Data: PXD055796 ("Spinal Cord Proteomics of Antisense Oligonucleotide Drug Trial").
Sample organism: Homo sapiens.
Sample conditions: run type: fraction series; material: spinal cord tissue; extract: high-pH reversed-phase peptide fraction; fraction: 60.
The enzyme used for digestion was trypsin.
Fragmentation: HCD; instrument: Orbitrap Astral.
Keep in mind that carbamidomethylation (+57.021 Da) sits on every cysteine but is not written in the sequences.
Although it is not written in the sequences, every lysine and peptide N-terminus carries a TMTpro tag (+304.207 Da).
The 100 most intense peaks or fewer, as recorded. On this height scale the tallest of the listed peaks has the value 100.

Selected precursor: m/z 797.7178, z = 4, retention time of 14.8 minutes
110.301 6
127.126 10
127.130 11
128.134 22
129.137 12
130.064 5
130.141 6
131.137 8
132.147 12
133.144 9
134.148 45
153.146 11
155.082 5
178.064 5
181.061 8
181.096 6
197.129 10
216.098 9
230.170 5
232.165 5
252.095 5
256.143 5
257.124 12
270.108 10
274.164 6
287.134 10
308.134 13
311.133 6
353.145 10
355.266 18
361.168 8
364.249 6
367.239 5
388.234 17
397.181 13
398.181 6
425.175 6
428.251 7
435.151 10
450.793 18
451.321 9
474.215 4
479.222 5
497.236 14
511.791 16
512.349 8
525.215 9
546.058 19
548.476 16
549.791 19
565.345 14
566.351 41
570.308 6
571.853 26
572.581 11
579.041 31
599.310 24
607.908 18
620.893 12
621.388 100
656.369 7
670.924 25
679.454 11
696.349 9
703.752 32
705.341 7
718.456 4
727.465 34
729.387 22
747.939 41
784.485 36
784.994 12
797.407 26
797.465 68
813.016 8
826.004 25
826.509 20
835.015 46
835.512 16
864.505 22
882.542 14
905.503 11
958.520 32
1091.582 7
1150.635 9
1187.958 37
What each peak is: 451.32 is y1 +K, 566.35 is y2 +D, 864.51 is y5 +AQV, 1150.64 is y8 +ASQ, 450.79 is b2++ +KY, 571.85 is b4++ +LE, 621.39 is b5++ +V, 670.92 is b6++ +V, 727.47 is b7++ +L, 784.49 is b8++ +N, 835.02 is b9++ +T, 388.23 is y4-H2O++, 718.46 is b7-H2O++, 826.00 is b9-H2O++, 882.54 is b10-H2O++, 287.13 is internal QAS, 428.25 is internal VLNT, 127.13 is reporter, 127.13 is reporter, 128.13 is reporter, 129.14 is reporter, 130.14 is reporter, 131.14 is reporter, 132.15 is reporter, 133.14 is reporter, 134.15 is reporter, 784.99 is b8++ isotope, 826.51 is b9-H2O++ isotope, 835.51 is b9++ isotope
Top hit: KYLEVVLNTLQQASQAQVDK (0.99)
Molecular formula: C124[13C]21H242N30[15N]6O42 | Precursor error: -0.4 ppm | Cleavages seen: 11 of 19 | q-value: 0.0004 | Protein: Importin subunit beta-1 (KPNB1, Q14974) | Position in protein: 730-749 | Taxon: Homo sapiens | Observed mass: 3186.842 Da | Residues whose order the peaks leave open: K1-Y2, L3-E4, L10-Q12, A13-Q15, A16-V18